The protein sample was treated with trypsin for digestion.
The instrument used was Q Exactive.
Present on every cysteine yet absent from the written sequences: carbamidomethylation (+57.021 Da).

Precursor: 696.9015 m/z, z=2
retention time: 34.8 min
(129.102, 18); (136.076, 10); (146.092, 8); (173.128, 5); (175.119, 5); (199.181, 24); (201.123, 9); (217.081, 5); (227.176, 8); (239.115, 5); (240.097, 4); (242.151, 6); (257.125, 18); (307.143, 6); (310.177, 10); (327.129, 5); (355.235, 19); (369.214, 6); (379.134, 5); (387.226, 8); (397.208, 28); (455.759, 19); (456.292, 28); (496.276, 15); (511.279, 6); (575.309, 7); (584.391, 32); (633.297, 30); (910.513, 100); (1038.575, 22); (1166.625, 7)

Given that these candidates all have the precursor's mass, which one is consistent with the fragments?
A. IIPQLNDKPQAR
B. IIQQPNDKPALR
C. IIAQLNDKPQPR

Candidate B: IIQQPNDKPALR. A count of matched b and y ions gives 3 for A, 9 for B and 3 for C.

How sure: 99%
Peaks accounted for:
* 175.119 = y1
* 456.292 = y4
* 584.391 = y5
* 910.513 = y8
* 455.759 = y8²⁺
* 1038.575 = y9
* 1166.625 = y10
* 227.176 = b2
* 355.235 = b3
* 511.279 = y9-NH3²⁺
* 575.309 = y10-NH3²⁺
* 199.181 = a2
* 242.151 = internal IQ
* 257.125 = internal QQ
* 327.129 = internal PND